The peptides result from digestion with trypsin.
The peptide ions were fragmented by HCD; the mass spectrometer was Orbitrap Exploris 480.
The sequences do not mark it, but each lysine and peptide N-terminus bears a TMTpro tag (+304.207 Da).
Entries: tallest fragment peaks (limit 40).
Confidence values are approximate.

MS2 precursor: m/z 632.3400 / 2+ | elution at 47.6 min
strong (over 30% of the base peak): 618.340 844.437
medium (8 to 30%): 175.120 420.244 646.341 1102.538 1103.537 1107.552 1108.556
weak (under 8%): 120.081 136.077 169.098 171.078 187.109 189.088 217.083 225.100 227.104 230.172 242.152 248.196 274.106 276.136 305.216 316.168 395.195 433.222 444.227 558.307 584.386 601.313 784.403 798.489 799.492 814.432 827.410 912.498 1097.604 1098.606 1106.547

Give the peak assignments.
120.081: imm. F
169.098: internal PA
175.120: y1
227.104: internal PE
276.136: internal FQ
305.216: intact tag
316.168: internal PAF
395.195: internal PEPA
420.244: b1
433.222: y3-NH3
444.227: internal PAFQ
601.313: y5-NH3
618.340: y5
646.341: b3
814.432: b5
827.410: y7-NH3
844.437: y7

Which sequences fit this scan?
1. DPEPAFQR [0.95]

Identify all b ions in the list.
b1, b3 and b5.

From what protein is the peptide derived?
SLIT-ROBO Rho GTPase-activating protein 2 (Srgap2, Q91Z67), residues 1003 to 1010.

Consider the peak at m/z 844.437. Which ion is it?
m/z 844.437 represents y7, namely the last 7 residues (PEPAFQR), charge 1+.